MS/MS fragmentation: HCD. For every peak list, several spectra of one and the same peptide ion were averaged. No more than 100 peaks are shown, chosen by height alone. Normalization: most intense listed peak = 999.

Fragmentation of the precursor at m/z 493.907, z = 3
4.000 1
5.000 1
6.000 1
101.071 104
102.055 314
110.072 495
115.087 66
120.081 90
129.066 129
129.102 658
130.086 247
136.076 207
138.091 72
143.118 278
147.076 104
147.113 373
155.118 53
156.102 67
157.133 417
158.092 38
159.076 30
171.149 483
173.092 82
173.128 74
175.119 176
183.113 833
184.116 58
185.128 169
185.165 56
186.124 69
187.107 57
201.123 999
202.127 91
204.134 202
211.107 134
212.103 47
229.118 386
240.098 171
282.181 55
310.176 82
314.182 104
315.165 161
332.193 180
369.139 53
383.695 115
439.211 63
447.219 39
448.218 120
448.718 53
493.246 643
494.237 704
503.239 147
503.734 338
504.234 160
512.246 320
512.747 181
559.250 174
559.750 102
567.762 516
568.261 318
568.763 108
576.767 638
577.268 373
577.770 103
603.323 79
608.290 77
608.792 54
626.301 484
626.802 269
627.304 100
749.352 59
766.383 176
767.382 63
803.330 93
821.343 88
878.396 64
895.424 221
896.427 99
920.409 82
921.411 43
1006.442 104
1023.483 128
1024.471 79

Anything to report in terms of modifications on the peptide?
Negative.

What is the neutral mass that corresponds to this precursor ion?
Neutral mass = 3 × (m/z − 1.00728) = 1478.699 Da.

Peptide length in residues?
12 amino acid residues.

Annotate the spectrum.
147.113: y1 +K; 204.134: y2 +G; 332.193: y3 +Q; 447.219: y4 +D; 603.323: y5 +R; 766.383: y6 +Y; 383.695: y6^2; 895.424: y7 +E; 448.218: y7^2; 1023.483: y8 +Q; 512.246: y8^2; 576.767: y9^2 +E; 626.301: y10^2 +V; 229.118: b2 +EV; 129.102: y1-H2O; 130.086: y1-NH3; 186.124: y2-H2O; 187.107: y2-NH3; 314.182: y3-H2O; 315.165: y3-NH3; 749.352: y6-NH3; 878.396: y7-NH3; 503.239: y8-H2O^2; 503.734: y8-NH3^2; 567.762: y9-H2O^2; 211.107: b2-H2O; 310.176: b3-H2O; 102.055: a1; 201.123: a2; 577.268: int. QEYR; 101.071: Q immonium; 136.076: Y immonium; 202.127: a2+i; 448.718: y7^2+i; 504.234: y8-NH3^2+i; 512.747: y8^2+i; 568.261: y9-H2O^2+i; 568.763: y9-H2O^2+2i; 626.802: y10^2+i; 627.304: y10^2+2i; 767.382: y6+i; 896.427: y7+i; 1024.471: y8+i

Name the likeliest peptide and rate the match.
EVVEQEYRDQGK (99%)

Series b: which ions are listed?
b2.